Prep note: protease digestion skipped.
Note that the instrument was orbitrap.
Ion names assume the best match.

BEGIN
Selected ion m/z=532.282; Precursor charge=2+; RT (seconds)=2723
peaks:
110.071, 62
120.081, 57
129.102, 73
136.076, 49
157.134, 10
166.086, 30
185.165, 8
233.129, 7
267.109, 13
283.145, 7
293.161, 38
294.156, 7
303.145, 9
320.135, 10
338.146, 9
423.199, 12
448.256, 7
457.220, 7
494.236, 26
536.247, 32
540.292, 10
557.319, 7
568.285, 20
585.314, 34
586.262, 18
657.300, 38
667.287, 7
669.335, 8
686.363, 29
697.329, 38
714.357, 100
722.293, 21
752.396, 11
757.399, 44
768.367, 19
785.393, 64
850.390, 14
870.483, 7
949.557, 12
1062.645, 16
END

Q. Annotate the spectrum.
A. y1 at 166.09, b4 at 448.26, b5 at 585.31, b5^2 at 293.16, b6 at 714.36, b7 at 785.39, b5-NH3 at 568.29, b6-NH3 at 697.33, b7-NH3 at 768.37, a5 at 557.32, a6 at 686.36, a7 at 757.40, HE internal at 267.11, GVH internal at 294.16, HEA-H2O internal at 320.14, HEA internal at 338.15, GVHE internal at 423.20, YGVH internal at 457.22, imm H at 110.07, imm F at 120.08, imm Y at 136.08

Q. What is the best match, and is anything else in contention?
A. KYGVHEAIF, 0.99

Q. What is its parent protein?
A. Peroxisome proliferator-activated receptor delta (PPARD, Q03181), residues 283 to 291.

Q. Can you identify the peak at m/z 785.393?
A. m/z 785.393, ion b7, the first 7 residues (KYGVHEA), charge 1+.

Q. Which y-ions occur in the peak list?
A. y1.